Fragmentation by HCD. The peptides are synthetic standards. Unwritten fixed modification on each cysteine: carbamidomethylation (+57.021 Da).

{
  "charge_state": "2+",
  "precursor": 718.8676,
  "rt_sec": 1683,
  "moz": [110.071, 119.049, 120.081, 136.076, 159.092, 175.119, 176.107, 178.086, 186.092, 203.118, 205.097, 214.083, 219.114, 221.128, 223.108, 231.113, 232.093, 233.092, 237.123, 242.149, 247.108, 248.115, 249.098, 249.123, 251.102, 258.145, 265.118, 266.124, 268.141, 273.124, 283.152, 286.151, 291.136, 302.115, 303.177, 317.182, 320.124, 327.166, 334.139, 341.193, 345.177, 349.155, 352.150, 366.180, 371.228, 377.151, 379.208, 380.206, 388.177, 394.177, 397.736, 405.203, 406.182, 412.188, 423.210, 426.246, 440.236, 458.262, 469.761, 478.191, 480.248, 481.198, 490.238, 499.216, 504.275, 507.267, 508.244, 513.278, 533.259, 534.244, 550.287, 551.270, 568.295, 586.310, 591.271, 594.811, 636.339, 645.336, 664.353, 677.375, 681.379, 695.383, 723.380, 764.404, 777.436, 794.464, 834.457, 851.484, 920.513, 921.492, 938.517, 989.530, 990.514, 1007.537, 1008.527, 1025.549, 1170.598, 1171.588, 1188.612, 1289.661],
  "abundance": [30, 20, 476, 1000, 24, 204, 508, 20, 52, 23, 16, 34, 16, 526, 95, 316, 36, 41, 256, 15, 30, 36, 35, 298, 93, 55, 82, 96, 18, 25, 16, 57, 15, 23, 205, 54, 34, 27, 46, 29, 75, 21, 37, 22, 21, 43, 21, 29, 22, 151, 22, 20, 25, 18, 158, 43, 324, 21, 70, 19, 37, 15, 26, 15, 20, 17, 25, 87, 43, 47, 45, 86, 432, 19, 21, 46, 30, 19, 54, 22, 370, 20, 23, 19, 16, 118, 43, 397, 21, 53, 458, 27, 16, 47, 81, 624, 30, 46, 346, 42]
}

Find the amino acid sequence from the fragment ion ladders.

The precursor m/z of 718.8676 at charge 2+ translates to a neutral mass of 1435.721 Da.

y ions in order from the C-terminus, measured from water plus a proton (19.018):
y1 175.119: +156.101 = R
y2 303.177: +128.058 = Q
y3 440.236: +137.059 = H
y4 568.295: +128.059 = Q
y5 681.379: +113.084 = L/I
y6 794.464: +113.085 = L/I
y7 851.484: +57.020 = G
y8 938.517: +87.033 = S
y9 1025.549: +87.032 = S
y10 1188.612: +163.063 = Y
y11 1289.661: +101.049 = T
Intact peptide (MH+) less the final y ion: 147.07 = F

b series from the N-terminal end, starting value H+ (1.007):
b2 249.123: +248.116 = maybe F + T; order not shown
b3 412.188: +163.065 = Y
b4 499.216: +87.028 = S

Peptide matched to the spectrum: FTYSSGLIQHQR, computed mass 1435.721 Da. Caveat: nothing in these steps tells L from I.

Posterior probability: 99%
What each peak is: 136.076 is imm Y, 1025.549 is y9, 221.128 is a2, 120.081 is imm F, 938.517 is y8, 568.295 is y4, 851.484 is y7, 681.379 is y5, 1188.612 is y10, 440.236 is y3, 231.113 is b2-H2O, 249.123 is b2, 237.123 is TY-CO internal, 303.177 is y2, 175.119 is y1, 423.210 is y3-NH3, 394.177 is b3-H2O, 794.464 is y6, 266.124 is QH internal, 223.108 is YS-CO internal, 251.102 is YS internal, 513.278 is y9 2+, 551.270 is y4-NH3, 265.118 is TY internal, 1008.527 is y9-NH3, 345.177 is SSGL internal, 469.761 is y8 2+, 286.151 is y2-NH3, 258.145 is SGL internal, 664.353 is y5-NH3, 921.492 is y8-NH3, 1007.537 is y9-H2O, 594.811 is y10 2+, 1171.588 is y10-NH3, 334.139 is TYS-H2O internal, 550.287 is y4-H2O, 426.246 is y7 2+, 834.457 is y7-NH3, 1289.661 is y11, 233.092 is YS-H2O internal, 352.150 is TYS internal, 232.093 is SSG internal, 214.083 is SSG-H2O internal, 110.071 is imm H, 247.108 is TY-H2O internal, 1170.598 is y10-H2O, 397.736 is y6 2+, 920.513 is y8-H2O, 379.208 is IQH internal, 371.228 is SGLI internal, 504.275 is y9-H2O 2+, 645.336 is y11 2+, 412.188 is b3, 507.267 is IQHQ internal, 777.436 is y6-NH3, 242.149 is IQ internal, 499.216 is b4